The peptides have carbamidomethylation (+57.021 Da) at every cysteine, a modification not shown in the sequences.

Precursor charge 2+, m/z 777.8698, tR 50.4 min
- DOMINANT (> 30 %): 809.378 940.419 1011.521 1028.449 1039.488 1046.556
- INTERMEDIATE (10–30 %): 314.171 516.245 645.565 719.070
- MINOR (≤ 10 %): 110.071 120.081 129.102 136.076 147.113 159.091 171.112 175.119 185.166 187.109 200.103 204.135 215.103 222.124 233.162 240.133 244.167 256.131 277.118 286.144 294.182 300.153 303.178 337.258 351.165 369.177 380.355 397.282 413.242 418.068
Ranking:
* [Gln->pyro-Glu]-QKEFVMTEFEQR (0.99)
PTMs: cyclisation to pyroglutamate on the N-terminus; Chemical formula: C69H103N17O22S; Theoretical neutral mass: 1553.7184 Da; Share of listed intensity explained: 47%; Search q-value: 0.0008; Neutral mass: 1553.725 Da; Order taken from the database: Q1-K2, T7-E10
Ions assigned: 120.081 -> imm. F; 175.119 -> y1; 222.124 -> b2-18; 240.133 -> b2; 277.118 -> int. EF; 303.178 -> y2; 351.165 -> b3-18; 369.177 -> b3; 516.245 -> b4; 809.378 -> y6; 940.419 -> y7; 1039.488 -> y8

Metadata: Species sampled: Chlamydomonas reinhardtii. The sample: material: cells, membrane-enriched pellet; treatment: UV-B; time: 16 h; medium: High Salt Medium. Protease used: trypsin. Run on Q Exactive HF.